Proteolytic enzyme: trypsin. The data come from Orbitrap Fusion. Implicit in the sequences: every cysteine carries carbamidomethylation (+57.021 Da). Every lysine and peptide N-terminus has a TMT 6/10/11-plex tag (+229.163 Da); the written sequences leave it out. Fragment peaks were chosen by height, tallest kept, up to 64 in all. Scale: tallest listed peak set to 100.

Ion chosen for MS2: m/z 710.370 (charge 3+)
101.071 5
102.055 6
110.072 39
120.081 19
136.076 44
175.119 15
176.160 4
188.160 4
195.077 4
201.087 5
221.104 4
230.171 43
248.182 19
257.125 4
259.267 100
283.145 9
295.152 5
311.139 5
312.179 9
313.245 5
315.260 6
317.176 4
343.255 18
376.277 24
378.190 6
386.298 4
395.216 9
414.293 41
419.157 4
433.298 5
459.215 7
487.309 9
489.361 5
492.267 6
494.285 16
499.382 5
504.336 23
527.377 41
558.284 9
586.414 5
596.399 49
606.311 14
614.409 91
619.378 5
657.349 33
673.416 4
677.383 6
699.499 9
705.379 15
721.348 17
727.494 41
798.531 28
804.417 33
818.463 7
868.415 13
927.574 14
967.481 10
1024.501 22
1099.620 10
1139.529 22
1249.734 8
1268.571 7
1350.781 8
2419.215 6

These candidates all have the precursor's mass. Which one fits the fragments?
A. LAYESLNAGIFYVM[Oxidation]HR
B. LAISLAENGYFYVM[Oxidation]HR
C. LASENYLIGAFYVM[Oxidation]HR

(B)
Matched fragment ions of the b and y series: 8 for A, 13 for B and 8 for C.

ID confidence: 99%
Labelled peaks: 102.06 (imm. E), 110.07 (imm. H), 120.08 (imm. F), 136.08 (imm. Y), 175.12 (y1), 201.09 (int(AE)), 230.17 (tag ion), 283.15 (int(YF-CO)), 295.15 (y2-NH3), 311.14 (int(YF)), 312.18 (y2), 315.26 (a1), 343.26 (b1), 386.30 (a2), 395.22 (y3-CH4SO), 414.29 (b2), 459.22 (y3), 494.29 (y4-CH4SO), 499.38 (a3), 527.38 (b3), 558.28 (y4), 586.41 (a4), 596.40 (b4-H2O), 614.41 (b4), 657.35 (y5-CH4SO), 699.50 (a5), 721.35 (y5), 727.49 (b5), 798.53 (b6), 804.42 (y6-CH4SO), 868.42 (y6), 927.57 (b7), 967.48 (y7-CH4SO), 1024.50 (y8-CH4SO)